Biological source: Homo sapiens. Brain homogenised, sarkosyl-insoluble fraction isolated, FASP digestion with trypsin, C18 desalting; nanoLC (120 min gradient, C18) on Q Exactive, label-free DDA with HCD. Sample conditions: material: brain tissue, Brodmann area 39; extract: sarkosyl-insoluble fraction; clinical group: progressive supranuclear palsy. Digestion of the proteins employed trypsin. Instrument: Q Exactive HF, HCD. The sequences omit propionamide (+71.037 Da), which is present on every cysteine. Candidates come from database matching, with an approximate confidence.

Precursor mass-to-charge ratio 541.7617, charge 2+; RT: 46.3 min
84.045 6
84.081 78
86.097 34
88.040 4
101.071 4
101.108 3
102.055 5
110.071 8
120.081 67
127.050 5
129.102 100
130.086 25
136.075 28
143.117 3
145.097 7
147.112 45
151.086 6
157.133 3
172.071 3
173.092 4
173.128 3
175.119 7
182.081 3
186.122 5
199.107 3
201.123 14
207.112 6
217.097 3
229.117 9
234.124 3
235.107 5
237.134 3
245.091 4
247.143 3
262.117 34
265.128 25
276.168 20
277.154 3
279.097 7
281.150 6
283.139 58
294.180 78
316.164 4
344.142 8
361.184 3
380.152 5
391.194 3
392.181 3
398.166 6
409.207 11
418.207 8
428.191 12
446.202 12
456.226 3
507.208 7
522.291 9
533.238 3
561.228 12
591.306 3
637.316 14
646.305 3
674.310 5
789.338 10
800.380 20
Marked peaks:
129.102  y1-H2O
294.180  y2
84.081  K-NH3 immonium
120.081  F immonium
283.139  b3
147.112  y1
86.097  L/I immonium
136.075  Y immonium
130.086  y1-NH3
265.128  b3-H2O
276.168  y2-H2O
800.380  y6
637.316  y5
201.123  int(DL-CO)
446.202  b4
561.228  b5
428.191  b4-H2O
409.207  y3
789.338  b7
229.117  int(DL)
522.291  y4
344.142  int(DLD)
418.207  a4
279.097  int(YD)
507.208  int(YDLD)
186.122  int(GK)
127.050  a2
674.310  b6
88.040  D immonium
277.154  y2-NH3
101.108  K immonium
391.194  y3-H2O
456.226  y7-NH3(2+)
392.181  y3-NH3
Top hit: N(-17.03)GKYDLDFK
Estimated confidence: 70%
Runners-up: something else, 30%